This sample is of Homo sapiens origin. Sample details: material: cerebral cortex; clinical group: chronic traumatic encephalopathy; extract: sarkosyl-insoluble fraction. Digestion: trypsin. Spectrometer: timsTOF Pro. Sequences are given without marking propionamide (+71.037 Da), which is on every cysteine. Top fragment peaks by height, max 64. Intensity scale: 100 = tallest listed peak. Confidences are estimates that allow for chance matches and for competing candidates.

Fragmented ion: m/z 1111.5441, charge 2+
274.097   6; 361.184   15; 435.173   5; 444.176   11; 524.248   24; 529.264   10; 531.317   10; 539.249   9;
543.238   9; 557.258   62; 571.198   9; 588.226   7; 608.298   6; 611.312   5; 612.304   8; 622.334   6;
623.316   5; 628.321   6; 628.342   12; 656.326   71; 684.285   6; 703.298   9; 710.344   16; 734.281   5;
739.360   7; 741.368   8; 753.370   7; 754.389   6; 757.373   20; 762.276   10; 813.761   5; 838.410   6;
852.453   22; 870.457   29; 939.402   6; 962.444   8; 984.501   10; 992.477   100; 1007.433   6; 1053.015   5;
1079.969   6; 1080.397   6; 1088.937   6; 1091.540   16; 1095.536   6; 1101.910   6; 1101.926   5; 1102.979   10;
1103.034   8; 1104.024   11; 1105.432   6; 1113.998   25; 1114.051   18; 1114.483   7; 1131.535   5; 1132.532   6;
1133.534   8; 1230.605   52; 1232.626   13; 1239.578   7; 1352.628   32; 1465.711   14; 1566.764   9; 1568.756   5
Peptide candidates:
- GAEDALVTLNM(+15.99)VPGQSVYGER (99%)
Chemical formula: C94H152N26O34S
Monoisotopic mass: 2221.0685 Da
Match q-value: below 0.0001
Source protein: RNA 2'-O-methyltransferase FBLL1 (FBLL1, A6NHQ2)
Position in protein: 113-133
Neutral mass: 2221.074 Da
Order not fixed by the main ion series: G1-A5, P13-G14, G19-R21
Fragment annotation: 361.184 y3; 444.176 b5; 524.248 y4; 529.264 a6; 539.249 b6-H2O; 557.258 b6; 623.316 y5; 656.326 b7; 710.344 y6; 739.360 b8-H2O; 757.373 b8; 838.410 y7; 852.453 b9-H2O; 870.457 b9; 984.501 b10; 992.477 y9; 1091.540 y10; 1103.034 p-NH3^2; 1131.535 b11; 1132.532 b11 M+1; 1230.605 b12; 1352.628 y12; 1465.711 y13; 1566.764 y14